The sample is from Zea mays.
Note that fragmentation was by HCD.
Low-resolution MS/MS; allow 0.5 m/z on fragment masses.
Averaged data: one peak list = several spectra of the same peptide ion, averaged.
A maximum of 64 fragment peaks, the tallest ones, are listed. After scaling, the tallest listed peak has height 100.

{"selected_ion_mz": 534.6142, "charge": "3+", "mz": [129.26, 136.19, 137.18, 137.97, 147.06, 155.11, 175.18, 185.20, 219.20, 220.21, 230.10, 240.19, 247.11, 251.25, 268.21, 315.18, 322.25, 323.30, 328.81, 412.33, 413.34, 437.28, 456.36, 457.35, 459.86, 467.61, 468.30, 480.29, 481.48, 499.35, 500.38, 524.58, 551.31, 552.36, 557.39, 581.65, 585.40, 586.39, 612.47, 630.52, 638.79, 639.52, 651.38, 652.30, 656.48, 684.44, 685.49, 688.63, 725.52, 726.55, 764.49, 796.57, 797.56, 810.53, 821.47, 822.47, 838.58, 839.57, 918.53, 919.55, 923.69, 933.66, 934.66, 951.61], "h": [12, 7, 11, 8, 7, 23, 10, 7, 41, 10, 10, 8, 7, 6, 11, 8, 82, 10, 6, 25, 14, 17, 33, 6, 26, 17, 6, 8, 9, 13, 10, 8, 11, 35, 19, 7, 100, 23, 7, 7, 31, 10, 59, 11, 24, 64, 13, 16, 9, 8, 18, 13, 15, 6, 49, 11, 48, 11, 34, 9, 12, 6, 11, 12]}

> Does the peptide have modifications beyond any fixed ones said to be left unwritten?
No reportable modification.

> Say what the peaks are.
y1 = 175.18, y2 = 322.25, y3 = 437.28, y3²⁺ = 219.20, y4 = 552.36, y5 = 651.38, y6 = 764.49, y7 = 821.47, y8 = 918.53, y8²⁺ = 459.86, b4 = 456.36, b5 = 585.40, b6 = 684.44, b8 = 838.58, b9 = 951.61, b9-H2O = 933.66, a5 = 557.39, a6 = 656.48, b4 isotope = 457.35, b5 isotope = 586.39, y5 isotope = 652.30, b6 isotope = 685.49, y7 isotope = 822.47, b8 isotope = 839.57, y8 isotope = 919.55

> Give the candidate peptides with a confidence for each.
LRADEVPGIVDDFR
How sure: very strong, 99%
Also possible: none

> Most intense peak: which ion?
The signal at m/z 585.40 is annotated b5: the first 5 residues (LRADE), charge 1+.

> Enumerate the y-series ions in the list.
y1, y2, y3, y4, y5, y6, y7 and y8.

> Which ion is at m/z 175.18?
The signal at m/z 175.18 corresponds to y1, namely the last residue (R), charge 1+.